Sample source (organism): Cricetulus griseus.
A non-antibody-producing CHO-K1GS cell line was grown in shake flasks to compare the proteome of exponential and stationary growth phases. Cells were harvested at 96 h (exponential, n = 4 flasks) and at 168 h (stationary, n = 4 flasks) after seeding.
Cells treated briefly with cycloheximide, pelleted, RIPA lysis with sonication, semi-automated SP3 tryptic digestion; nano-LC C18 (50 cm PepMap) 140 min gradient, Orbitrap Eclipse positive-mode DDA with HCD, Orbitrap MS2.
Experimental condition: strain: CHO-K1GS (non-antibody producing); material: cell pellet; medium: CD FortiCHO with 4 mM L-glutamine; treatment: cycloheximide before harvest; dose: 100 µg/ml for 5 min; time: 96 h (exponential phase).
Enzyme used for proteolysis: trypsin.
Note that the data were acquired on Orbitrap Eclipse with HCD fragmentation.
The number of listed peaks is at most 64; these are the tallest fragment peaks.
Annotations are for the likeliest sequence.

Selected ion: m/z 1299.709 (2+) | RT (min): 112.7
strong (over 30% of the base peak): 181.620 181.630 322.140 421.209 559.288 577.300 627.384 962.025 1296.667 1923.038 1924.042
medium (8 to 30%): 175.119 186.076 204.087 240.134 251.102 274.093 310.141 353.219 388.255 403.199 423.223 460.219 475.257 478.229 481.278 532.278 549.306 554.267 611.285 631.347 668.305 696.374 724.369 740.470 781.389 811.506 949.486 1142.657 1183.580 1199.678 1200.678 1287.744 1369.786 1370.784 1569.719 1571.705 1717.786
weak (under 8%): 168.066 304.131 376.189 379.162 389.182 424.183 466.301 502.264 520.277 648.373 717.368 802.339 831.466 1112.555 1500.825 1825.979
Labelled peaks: y3 (388.255), y6 (627.384), y7 (740.470), y8 (811.506), y11 (1142.657), y12 (1199.678), y14 (1369.786), y15 (1500.825), y18 (1825.979), y19 (1923.038), y19²⁺ (962.025), b2 (251.102), b3 (322.140), b4 (421.209), b5 (520.277), b6 (577.300), y13-NH3²⁺ (648.373), b3-H2O (304.131), b4-H2O (403.199), b5-H2O (502.264), b6-H2O (559.288), a6 (549.306), int(PAA) (240.134), int(PPD) (310.141), int(VGVP) (353.219), int(GPAY) (389.182), int(PPDI) (423.223), int(PAALQ) (481.278), int(PPDIM) (554.267), int(PPDIMG) (611.285), y12 isotope (1200.678), y14 isotope (1370.784), y19 isotope (1924.042)
Sequence: SYAVVGVPPDIMGIGPAYAIPAALQK (99%)
PTMs: none
Molecular formula: C121H192N28O33S
Calculated monoisotopic mass: 2597.3927 Da
Intensity explained: 60%
Backbone bonds with an ion: 15 of 25
Measured neutral mass: 2597.403 Da
Order taken from the database: S1-Y2, P9-I11, G13-I14, P16-Y18, P21-A23, L24-K26